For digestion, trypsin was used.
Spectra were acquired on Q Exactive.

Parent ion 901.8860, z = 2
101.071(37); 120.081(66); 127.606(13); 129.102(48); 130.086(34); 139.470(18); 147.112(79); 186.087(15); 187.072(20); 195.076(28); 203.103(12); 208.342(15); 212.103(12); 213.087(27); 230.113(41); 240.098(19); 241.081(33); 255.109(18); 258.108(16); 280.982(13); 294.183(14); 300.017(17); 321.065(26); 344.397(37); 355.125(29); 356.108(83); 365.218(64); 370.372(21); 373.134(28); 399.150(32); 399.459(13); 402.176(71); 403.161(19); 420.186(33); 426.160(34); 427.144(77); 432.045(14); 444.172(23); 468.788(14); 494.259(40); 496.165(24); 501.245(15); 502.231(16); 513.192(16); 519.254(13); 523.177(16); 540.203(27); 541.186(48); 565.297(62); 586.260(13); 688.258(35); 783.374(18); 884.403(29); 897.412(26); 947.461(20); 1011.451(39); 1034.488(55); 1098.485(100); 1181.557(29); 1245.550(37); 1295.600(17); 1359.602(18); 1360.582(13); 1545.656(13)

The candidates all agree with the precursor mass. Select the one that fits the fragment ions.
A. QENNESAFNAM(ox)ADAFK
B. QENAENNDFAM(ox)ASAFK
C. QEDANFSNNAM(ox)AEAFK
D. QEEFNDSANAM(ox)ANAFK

C - QEDANFSNNAM(ox)AEAFK. Match counts for b and y ions: 5 for A, 7 for B, 15 for C and 5 for D.

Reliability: high
Labelled peaks: y_10 = 1098.485, b_3-NH3 = 356.108, y_1 = 147.112, b_4-NH3 = 427.144, immonium F = 120.081, y_3 = 365.218, y_5 = 565.297, y_10-CH4SO = 1034.488, b_5-NH3 = 541.186, y_1-H2O = 129.102, a_2 = 230.113, y_4 = 494.259, y_9 = 1011.451, a_1 = 101.071, y_11 = 1245.550, b_6-NH3 = 688.258, b_4-H2O = 426.160, y_1-NH3 = 130.086, int(ANFS) = 420.186, b_2-NH3 = 241.081, b_3-H2O = 355.125, y_11-CH4SO = 1181.557, b_3 = 373.134, b_5-H2O = 540.203, y_8 = 897.412, b_4 = 444.172, y_9-CH4SO = 947.461, int(DA) = 187.072, b_2-H2O = 240.098, y_12 = 1359.602, y_7 = 783.374, y_12-CH4SO = 1295.600, b_2 = 258.108, int(AN) = 186.087, y_2 = 294.183, y_14 = 1545.656